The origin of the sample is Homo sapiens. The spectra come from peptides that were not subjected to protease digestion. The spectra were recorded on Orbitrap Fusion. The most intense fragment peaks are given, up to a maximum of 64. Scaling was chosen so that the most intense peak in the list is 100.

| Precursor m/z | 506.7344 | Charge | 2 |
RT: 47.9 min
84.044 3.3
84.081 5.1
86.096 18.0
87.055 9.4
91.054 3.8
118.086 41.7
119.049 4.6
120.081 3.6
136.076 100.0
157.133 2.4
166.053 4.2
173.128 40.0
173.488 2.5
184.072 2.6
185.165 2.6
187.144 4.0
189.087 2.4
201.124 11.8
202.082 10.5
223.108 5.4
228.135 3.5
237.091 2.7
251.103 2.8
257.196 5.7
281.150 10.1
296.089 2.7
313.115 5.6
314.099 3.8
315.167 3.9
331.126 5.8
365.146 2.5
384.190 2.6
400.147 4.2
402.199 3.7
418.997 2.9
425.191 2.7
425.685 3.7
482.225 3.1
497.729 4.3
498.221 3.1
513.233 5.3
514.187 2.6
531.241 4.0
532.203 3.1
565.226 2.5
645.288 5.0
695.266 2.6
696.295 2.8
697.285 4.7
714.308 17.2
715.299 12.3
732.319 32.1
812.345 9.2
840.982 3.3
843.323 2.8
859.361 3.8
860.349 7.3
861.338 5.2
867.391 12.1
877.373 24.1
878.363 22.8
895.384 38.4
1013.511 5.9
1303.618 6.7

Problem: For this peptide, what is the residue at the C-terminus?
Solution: It is valine (V).

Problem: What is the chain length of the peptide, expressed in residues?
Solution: The peptide is 9 residues long.

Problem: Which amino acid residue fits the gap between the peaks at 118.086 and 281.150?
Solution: That is a gap of 163.064, so it matches tyrosine (Y) (residue mass 163.063).

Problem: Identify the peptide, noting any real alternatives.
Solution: SLNSENSYV
P(correct): 99%

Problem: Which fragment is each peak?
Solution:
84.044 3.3 [immonium E-H2O]
84.081 5.1 [unknown]
86.096 18.0 [immonium L/I]
87.055 9.4 [immonium N]
91.054 3.8 [unknown]
118.086 41.7 [y(1)]
119.049 4.6 [unknown]
120.081 3.6 [unknown]
136.076 100.0 [immonium Y]
157.133 2.4 [unknown]
166.053 4.2 [unknown]
173.128 40.0 [a(2)]
173.488 2.5 [unknown]
184.072 2.6 [NS-H2O internal]
185.165 2.6 [unknown]
187.144 4.0 [unknown]
189.087 2.4 [unknown]
201.124 11.8 [b(2)]
202.082 10.5 [NS internal]
223.108 5.4 [SY-CO internal]
228.135 3.5 [LN internal]
237.091 2.7 [unknown]
251.103 2.8 [SY internal]
257.196 5.7 [unknown]
281.150 10.1 [y(2)]
296.089 2.7 [unknown]
313.115 5.6 [NSE-H2O internal]
314.099 3.8 [unknown]
315.167 3.9 [b(3)]
331.126 5.8 [NSE internal]
365.146 2.5 [NSY internal]
384.190 2.6 [b(4)-H2O]
400.147 4.2 [unknown]
402.199 3.7 [b(4)]
418.997 2.9 [unknown]
425.191 2.7 [unknown]
425.685 3.7 [unknown]
482.225 3.1 [y(4)]
497.729 4.3 [parent-H2O^2]
498.221 3.1 [parent-NH3^2]
513.233 5.3 [b(5)-H2O]
514.187 2.6 [unknown]
531.241 4.0 [b(5)]
532.203 3.1 [unknown]
565.226 2.5 [unknown]
645.288 5.0 [b(6)]
695.266 2.6 [unknown]
696.295 2.8 [unknown]
697.285 4.7 [unknown]
714.308 17.2 [b(7)-H2O]
715.299 12.3 [unknown]
732.319 32.1 [b(7)]
812.345 9.2 [y(7)]
840.982 3.3 [unknown]
843.323 2.8 [unknown]
859.361 3.8 [unknown]
860.349 7.3 [unknown]
861.338 5.2 [unknown]
867.391 12.1 [a(8)]
877.373 24.1 [b(8)-H2O]
878.363 22.8 [unknown]
895.384 38.4 [b(8)]
1013.511 5.9 [unknown]
1303.618 6.7 [unknown]

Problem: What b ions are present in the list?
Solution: b2, b3, b4, b5, b6, b7 and b8.

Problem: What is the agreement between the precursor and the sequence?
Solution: +3.3 ppm, based on a calculated m/z of 506.7327.